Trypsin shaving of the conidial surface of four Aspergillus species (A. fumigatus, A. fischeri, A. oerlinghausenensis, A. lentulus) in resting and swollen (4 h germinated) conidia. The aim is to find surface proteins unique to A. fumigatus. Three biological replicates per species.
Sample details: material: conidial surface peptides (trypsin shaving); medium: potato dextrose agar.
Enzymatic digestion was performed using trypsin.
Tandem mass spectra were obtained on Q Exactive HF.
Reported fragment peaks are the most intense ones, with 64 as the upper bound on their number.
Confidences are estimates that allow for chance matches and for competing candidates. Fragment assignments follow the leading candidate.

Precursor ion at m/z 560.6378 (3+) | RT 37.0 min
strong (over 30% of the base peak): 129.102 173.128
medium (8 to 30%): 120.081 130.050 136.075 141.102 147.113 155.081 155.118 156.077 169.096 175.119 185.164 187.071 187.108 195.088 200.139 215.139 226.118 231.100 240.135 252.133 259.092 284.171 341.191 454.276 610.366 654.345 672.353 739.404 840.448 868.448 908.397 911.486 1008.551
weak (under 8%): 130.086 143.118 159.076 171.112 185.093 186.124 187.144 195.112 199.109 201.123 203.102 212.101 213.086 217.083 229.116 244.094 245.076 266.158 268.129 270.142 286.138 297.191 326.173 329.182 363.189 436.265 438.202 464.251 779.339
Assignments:
147.113 y1
284.171 y2
341.191 y3
454.276 y4
610.366 y6
739.404 y7
911.486 y9
1008.551 y10
200.139 b2
329.182 b3
672.353 b6
840.448 b8
129.102 y1-H2O
130.086 y1-NH3
266.158 y2-H2O
436.265 y4-H2O
654.345 b6-H2O
252.133 TPA-H2O internal
268.129 EGV-H2O internal
270.142 TPA internal
286.138 EGV internal
Putative IDs:
1. AKEEITPATEGVLGHK	near certain, 99%
PTMs: none
Precursor error: +1.5 ppm
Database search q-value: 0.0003
Measured neutral mass: 1678.892 Da